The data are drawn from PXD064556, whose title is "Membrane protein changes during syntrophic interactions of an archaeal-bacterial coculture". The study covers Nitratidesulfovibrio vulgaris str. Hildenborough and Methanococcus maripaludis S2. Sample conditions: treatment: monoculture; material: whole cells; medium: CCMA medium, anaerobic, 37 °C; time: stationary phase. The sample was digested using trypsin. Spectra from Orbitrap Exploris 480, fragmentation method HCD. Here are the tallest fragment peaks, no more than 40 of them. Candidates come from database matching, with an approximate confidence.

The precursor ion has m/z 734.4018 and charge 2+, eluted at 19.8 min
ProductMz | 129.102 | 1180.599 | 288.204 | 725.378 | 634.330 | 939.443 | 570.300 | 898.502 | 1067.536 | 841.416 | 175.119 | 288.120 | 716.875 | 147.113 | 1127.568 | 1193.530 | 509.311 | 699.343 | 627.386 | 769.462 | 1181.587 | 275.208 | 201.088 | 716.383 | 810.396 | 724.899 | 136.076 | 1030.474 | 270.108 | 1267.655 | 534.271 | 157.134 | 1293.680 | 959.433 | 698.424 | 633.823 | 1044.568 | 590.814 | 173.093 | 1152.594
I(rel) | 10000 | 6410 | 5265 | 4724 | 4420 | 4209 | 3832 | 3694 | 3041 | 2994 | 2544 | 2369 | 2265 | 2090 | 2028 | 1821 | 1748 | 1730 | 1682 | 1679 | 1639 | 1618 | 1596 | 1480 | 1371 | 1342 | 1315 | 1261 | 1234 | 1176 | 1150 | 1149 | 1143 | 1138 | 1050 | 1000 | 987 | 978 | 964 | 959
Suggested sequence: AIRNDEAAPLELR
Confidence: 0.99
Modified residues: none
Molecular formula: C62H106N20O21
Mass error: +3.3 ppm
From protein: Methyl-coenzyme M reductase subunit alpha (mcrA, Q6LWZ5)
Organism: Methanococcus maripaludis
Neutral mass: 1466.789 Da
Termini: one end was not made by the enzyme
Order not shown by the fragments: A1-R3, N4-D5, P9-E11
Peak identities: 175.12 is y1 | 288.20 is y2 | 627.39 is y5 | 698.42 is y6 | 769.46 is y7 | 898.50 is y8 | 1127.57 is y10 | 570.30 is b5 | 699.34 is b6 | 841.42 is b8 | 1180.60 is b11 | 1293.68 is b12 | 633.82 is y11-NH3++ | 157.13 is a2